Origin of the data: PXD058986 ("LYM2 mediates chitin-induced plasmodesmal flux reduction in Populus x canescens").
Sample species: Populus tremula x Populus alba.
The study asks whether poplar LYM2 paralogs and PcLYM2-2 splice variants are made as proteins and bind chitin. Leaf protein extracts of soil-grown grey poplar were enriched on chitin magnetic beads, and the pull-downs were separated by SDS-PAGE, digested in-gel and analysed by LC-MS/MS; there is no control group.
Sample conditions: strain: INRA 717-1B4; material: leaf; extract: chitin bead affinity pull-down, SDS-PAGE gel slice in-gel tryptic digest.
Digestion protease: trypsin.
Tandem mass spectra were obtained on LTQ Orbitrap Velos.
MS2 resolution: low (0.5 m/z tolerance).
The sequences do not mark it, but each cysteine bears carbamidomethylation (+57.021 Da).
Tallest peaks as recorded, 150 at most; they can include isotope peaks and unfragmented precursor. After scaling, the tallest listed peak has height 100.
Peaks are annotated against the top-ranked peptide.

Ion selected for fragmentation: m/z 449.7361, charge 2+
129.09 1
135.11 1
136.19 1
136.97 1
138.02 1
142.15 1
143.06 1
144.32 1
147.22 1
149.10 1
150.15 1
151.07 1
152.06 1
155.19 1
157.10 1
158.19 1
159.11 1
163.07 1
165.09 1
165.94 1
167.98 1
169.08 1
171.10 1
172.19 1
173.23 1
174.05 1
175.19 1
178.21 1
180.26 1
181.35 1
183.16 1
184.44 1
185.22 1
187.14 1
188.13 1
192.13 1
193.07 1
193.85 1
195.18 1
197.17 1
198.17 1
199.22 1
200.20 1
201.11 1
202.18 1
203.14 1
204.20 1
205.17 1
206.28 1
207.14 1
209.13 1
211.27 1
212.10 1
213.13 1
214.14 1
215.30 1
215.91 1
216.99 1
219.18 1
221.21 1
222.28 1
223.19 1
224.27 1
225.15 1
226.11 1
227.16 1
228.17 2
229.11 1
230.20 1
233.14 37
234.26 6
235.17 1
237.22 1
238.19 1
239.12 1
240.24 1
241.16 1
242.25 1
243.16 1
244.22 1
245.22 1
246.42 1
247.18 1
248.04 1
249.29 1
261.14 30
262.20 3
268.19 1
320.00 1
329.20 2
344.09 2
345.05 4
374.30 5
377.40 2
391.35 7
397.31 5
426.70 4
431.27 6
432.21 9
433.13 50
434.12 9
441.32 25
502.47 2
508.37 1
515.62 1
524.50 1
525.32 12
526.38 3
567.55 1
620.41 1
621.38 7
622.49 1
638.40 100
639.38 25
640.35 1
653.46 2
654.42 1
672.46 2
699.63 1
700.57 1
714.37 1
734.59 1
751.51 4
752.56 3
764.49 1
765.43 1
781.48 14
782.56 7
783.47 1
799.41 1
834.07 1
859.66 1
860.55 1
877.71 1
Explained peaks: y3 at 397.31, y4 at 525.32, y5 at 638.40, y6 at 751.51, b2 at 261.14, b3 at 374.30, b6 at 781.48, y5-17 at 621.38, a2 at 233.14, y4 iso1 at 526.38, y5-17 iso1 at 622.49, y5 iso1 at 639.38, b6 iso1 at 782.56
Call: FLLQEQV, carrying a sodium ion in place of a proton (+21.982 Da) at an undetermined site
Confidence: highly likely, 90%
Observed mass: 897.458 Da